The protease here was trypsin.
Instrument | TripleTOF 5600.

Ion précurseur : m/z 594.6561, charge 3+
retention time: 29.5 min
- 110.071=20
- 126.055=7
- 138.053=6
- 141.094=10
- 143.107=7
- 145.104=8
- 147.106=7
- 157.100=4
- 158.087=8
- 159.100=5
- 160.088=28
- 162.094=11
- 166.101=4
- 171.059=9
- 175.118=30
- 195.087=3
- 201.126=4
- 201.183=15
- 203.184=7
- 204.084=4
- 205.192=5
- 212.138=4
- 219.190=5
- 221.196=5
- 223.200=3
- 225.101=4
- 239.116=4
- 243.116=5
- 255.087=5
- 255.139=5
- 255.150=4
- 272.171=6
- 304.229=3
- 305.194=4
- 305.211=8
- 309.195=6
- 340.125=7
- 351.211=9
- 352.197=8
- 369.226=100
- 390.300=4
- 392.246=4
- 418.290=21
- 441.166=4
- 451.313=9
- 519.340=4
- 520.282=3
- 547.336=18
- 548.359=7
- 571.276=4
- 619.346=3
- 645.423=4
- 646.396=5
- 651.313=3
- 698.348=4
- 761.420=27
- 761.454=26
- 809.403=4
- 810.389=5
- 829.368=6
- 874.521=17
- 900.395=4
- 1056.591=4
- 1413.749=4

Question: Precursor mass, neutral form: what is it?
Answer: Computed: 1780.946 Da. Method: (m/z − 1.00728) × 3.

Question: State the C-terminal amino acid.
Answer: Arginine (R)

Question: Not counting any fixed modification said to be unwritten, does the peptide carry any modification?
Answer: Yes, it bears an iTRAQ 8-plex tag on the N-terminus.

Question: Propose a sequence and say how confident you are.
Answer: (itraq8)-IEVDLVTHSDPPR, 0.99

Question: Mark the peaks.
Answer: 369.226 -> y3, 175.118 -> y1, 761.420 -> b4, 418.290 -> b1, 110.071 -> immonium H, 547.336 -> b2, 874.521 -> b5, 351.211 -> y3-H2O, 352.197 -> y3-NH3, 305.211 -> tag ion, 340.125 -> int(HSD), 272.171 -> y2, 646.396 -> b3, 571.276 -> y5, 809.403 -> y7, 239.116 -> int(TH), 519.340 -> a2, 390.300 -> a1, 1413.749 -> b10

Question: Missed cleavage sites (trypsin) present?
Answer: No site was missed.

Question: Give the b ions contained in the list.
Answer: b1, b2, b3, b4, b5 and b10.